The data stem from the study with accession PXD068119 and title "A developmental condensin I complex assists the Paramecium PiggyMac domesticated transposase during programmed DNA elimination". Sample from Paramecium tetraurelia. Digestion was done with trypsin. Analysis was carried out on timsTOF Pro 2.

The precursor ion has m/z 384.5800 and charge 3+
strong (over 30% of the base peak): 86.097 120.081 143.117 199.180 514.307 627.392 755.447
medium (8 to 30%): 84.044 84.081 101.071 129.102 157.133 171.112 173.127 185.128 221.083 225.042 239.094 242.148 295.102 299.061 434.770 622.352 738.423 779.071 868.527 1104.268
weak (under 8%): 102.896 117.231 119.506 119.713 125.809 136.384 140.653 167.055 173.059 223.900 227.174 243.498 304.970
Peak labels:
ion	m/z
y4	514.307
y5 +L	627.392
y6 +Q	755.447
y7 +I	868.527
y7^2+	434.770
b2 +VA	171.112
y1-H2O	129.102
y6-NH3	738.423
a2	143.117
internal-AL-CO	157.133
internal-AL	185.128
internal-LI-CO	199.180
internal-LI	227.174
internal-IQ	242.148
immonium Q-NH3	84.044
immonium K-NH3	84.081
immonium L/I	86.097
immonium Q	101.071
Peptide: VALIQLNRPK (very strong)
Mods: none; Chemical formula: C52H94N16O13; Theoretical neutral mass: 1150.7186 Da; Explained intensity: 68%; Backbone bonds with an ion: 5 of 9; Protein's organism: Paramecium tetraurelia; Observed mass: 1150.718 Da; Residues whose order the peaks leave open: V1-A2, N7-K10